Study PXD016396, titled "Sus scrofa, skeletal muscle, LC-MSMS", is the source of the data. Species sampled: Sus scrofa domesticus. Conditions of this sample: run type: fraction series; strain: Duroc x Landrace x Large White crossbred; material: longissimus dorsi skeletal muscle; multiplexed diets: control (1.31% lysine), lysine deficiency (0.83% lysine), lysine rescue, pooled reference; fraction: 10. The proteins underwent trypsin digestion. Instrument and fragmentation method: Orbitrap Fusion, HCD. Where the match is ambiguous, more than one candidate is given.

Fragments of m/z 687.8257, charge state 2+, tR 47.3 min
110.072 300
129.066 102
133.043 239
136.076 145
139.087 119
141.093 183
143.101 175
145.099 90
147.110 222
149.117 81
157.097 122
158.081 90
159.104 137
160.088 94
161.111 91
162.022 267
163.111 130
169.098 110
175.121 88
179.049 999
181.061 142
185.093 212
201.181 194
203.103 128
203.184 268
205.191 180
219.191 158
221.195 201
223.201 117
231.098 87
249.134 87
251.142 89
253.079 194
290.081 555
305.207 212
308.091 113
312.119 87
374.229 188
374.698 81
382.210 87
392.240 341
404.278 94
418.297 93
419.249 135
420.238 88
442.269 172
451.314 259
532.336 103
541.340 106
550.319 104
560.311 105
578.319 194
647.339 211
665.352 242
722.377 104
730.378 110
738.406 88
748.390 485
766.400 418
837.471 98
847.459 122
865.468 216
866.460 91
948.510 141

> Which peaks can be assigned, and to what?
179.049 [y1 +C[+57.0215]], 308.091 [y2 +E], 392.240 [b1 +[+304.2054]-S], 578.319 [b2 +W], 665.352 [b3 +S], 766.400 [b4 +T], 865.468 [b5 +V], 290.081 [y2-H2O], 560.311 [b2-H2O], 647.339 [b3-H2O], 748.390 [b4-H2O], 847.459 [b5-H2O], 948.510 [b6-H2O], 550.319 [a2], 738.406 [a4], 837.471 [a5], 133.043 [Imm-C(cam)]

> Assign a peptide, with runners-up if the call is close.
[+304.2054]-SWSTVTTEC[+57.0215], secure, 99%

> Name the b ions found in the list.
b1, b2, b3, b4 and b5.

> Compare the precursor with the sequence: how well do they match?
The error is -5.2 ppm relative to the theoretical m/z of 687.8293.

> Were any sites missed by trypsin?
No site was missed.